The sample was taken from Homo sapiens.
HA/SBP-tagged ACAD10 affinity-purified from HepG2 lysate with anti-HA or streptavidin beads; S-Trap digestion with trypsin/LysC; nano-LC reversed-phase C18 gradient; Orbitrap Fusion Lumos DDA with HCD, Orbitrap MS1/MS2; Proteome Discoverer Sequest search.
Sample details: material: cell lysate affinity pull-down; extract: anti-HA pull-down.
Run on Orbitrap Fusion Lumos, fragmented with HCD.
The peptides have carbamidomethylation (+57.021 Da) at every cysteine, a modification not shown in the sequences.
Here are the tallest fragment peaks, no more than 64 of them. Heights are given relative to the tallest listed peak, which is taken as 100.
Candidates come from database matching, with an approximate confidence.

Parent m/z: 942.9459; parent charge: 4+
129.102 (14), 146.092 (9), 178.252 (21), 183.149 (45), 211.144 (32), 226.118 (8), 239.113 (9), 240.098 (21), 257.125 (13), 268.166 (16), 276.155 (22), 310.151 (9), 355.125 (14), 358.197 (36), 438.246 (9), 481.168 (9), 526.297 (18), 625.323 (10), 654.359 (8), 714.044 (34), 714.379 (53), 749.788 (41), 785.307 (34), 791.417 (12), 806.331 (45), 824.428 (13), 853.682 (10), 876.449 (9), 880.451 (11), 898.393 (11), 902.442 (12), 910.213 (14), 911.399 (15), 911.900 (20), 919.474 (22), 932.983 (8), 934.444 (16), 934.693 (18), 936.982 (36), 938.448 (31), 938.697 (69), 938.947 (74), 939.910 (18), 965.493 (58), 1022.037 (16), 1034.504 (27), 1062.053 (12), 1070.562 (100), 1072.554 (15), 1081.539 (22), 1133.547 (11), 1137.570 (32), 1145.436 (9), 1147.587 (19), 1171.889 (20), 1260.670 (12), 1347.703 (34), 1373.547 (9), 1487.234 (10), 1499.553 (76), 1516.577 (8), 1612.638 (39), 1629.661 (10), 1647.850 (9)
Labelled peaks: y_19^2+ = 1070.562, b_14-NH3 = 1499.553, parent-NH3^4+ isotope = 938.947, parent-NH3^4+ = 938.697, y_17^2+ = 965.493, y_19^3+ isotope = 714.379, internal IP-CO = 183.149, b_15-H2O^2+ = 806.331, b_14-H2O^2+ = 749.788, b_15-NH3 = 1612.638, y_16^2+ = 936.982, y_11 = 1347.703, y_19^3+ = 714.044, internal IP = 211.144, parent-H2O^4+ = 938.448, y_8 = 1034.504, y_2 = 276.155, y_7 = 919.474, b_2-NH3 = 240.098, b_17-H2O^2+ isotope = 911.900, y_9 = 1147.587, y_4 = 526.297, b_18-H2O^2+ = 939.910, y_18^2+ = 1022.037, internal PLG = 268.166, b_17-H2O^2+ = 911.399, b_3-NH3 = 355.125, y_14^2+ = 824.428, b_2 = 257.125, y_10 = 1260.670, y_6 = 791.417, y_19-NH3^2+ = 1062.053, y_7-NH3 = 902.442, b_15 = 1629.661, y_14 = 1647.850, b_2-H2O = 239.113, b_14 = 1516.577, y_5 = 654.359, internal PQ = 226.118
Likeliest peptide: QQDSGSEPRGDEDDIPLGPQSNVSLLDQHQHLKE
Confidence in the match: high, 90%
PTMs: none; Molecular formula: C156H246N48O61; Explained intensity: 75%; Bonds covered: 16 of 33; Source protein: Probable ATP-dependent RNA helicase DDX41 (DDX41, Q9UJV9); Precursor neutral mass: 3767.754 Da